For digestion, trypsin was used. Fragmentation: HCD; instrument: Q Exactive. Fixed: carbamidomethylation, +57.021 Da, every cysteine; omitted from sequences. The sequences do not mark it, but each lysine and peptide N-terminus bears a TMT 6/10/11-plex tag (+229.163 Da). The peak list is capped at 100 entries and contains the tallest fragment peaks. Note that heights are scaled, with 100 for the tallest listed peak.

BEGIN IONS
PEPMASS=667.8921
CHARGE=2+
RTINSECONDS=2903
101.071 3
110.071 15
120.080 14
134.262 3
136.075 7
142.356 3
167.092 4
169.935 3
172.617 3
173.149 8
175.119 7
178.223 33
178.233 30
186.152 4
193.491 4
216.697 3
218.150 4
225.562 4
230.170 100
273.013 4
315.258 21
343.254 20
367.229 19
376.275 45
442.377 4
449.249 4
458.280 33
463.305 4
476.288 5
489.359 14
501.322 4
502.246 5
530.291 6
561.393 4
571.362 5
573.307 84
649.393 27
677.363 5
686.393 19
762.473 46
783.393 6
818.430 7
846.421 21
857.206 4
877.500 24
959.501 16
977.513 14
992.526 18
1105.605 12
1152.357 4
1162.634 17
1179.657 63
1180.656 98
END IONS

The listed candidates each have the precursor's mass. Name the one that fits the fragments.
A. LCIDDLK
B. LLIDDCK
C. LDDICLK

LDDICLK, labeled C.

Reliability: firm
Peaks accounted for: 230.170 = cleaved tag | 573.307 = b3 | 762.473 = y4 | 376.275 = y1 | 458.280 = b2 | 649.393 = y3 | 877.500 = y5 | 315.258 = a1 | 846.421 = b5 | 343.254 = b1 | 686.393 = b4 | 992.526 = y6 | 959.501 = b6 | 489.359 = y2 | 818.430 = a5